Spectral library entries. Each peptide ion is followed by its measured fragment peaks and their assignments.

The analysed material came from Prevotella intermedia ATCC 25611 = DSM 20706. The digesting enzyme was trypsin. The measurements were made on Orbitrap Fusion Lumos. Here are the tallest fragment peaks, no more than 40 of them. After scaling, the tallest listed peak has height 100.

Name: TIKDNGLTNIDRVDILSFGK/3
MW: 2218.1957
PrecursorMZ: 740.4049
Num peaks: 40
110.071 9
120.080 13 immonium F
129.102 100 y1-H2O
130.086 11 y1-NH3
136.075 11
147.113 17 y1
173.128 9 int. LS-CO
175.119 9
186.123 8 y2-H2O
187.144 72 a2
200.139 8
201.123 10 int. LS
204.134 26 y2
215.139 8 b2
267.109 15
351.203 16 y3
438.235 15 y4
551.318 7 y5
623.351 11 y11-NH3²⁺
663.355 15
664.403 7 y6
669.030 24 y18³⁺
669.364 38 y18³⁺+i
671.342 11
734.732 7 p-NH3³⁺
757.383 12
824.454 7 y15²⁺
870.468 11
881.478 7 y16²⁺
881.980 12 y16²⁺+i
938.993 33 y17²⁺
965.505 15
994.532 7 y18-NH3²⁺
1003.040 26 y18²⁺
1003.540 40 y18²⁺+i
1036.542 16
1149.623 16 y10
1213.581 10
1236.660 13
1349.738 8
Probability correct: 0.99

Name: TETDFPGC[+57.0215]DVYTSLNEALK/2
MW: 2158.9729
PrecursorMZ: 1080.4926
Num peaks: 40
120.080 42 immonium F
129.102 15 y1-H2O
147.112 22 y1
203.102 48 a2
213.087 11 b2-H2O
217.081 22 int. TD
231.097 100 b2
249.123 10
260.196 19 y2
277.118 12
305.149 12
315.112 26 int. PGC[+57.0215]
315.131 12 int. NEA
331.234 18 y3
332.145 17 b3
333.144 19
364.150 12 int. TDF
429.162 24 b4-H2O
430.139 78 int. PGC[+57.0215]D
447.172 49 b4
460.276 11 y4
501.212 21
529.207 38 int. PGC[+57.0215]DV
549.221 10
566.245 15
574.319 30 y5
576.229 16 b5-H2O
687.403 17 y6
692.269 20 int. PGC[+57.0215]DVY
774.434 41 y7
783.876 26 y14²⁺
857.409 10 y15²⁺
875.482 50 y8
1038.544 64 y9
1137.611 23 y10
1252.639 20 y11
1413.680 11
1469.690 30 y13
1549.725 11 y14-NH3
1566.741 86 y14
Probability correct: 0.99

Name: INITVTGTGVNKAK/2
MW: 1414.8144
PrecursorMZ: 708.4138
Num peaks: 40
110.071 6
129.102 12 y1-H2O
147.112 10 y1
175.119 8
183.112 6
200.139 16 a2
201.123 7 y2-NH3
211.107 7 b2-NH3
215.138 9 int. IT
228.133 100 b2
248.160 9
249.122 12
276.177 8
296.196 9
311.171 7 int. NIT-H2O
329.181 9 int. NIT
341.218 15 b3
347.227 10
362.207 16
401.240 5
410.239 10
421.206 9
424.254 9 b4-H2O
433.216 5
438.249 5 y9²⁺
442.266 7 b4
449.204 6
460.284 5 y4
538.810 5
616.377 6 y6
673.300 5
717.422 9 y7
774.445 25 y8
875.491 54 y9
896.443 6
974.560 30 y10
1075.607 47 y11
1188.545 5
1188.691 16 y12
1303.729 6
Probability correct: 0.99